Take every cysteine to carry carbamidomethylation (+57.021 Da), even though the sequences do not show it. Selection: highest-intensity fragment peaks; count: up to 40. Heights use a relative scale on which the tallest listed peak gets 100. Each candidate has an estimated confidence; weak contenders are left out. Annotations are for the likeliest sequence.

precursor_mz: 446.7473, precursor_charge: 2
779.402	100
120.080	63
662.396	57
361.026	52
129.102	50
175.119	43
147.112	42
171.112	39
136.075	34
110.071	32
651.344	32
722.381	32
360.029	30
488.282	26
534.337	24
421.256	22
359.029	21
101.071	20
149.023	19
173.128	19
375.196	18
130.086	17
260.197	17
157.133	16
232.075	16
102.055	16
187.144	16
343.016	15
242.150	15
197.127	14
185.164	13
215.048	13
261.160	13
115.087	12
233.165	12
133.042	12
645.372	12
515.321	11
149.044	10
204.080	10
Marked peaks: 779.402 [y7], 175.119 [y1], 171.112 [b2], 136.075 [imm Y], 651.344 [y5], 722.381 [y6], 488.282 [y4], 375.196 [y3], 102.055 [imm E], 242.150 [b3]
Ranked matches:
1. IGAYLAER (confident, 99%)
Monoisotopic mass: 891.4814 Da
Bond coverage: 6 of 7
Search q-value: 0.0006

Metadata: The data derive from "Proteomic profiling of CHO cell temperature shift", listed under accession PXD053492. Derived from Cricetulus griseus. Sample conditions: strain: CHO-K1 (monoclonal antibody producing); material: cells; medium: SFM-II; treatment: 37 °C (no shift). The digest was prepared with trypsin. The mass spectrometer used was Orbitrap Eclipse, with HCD as the fragmentation method.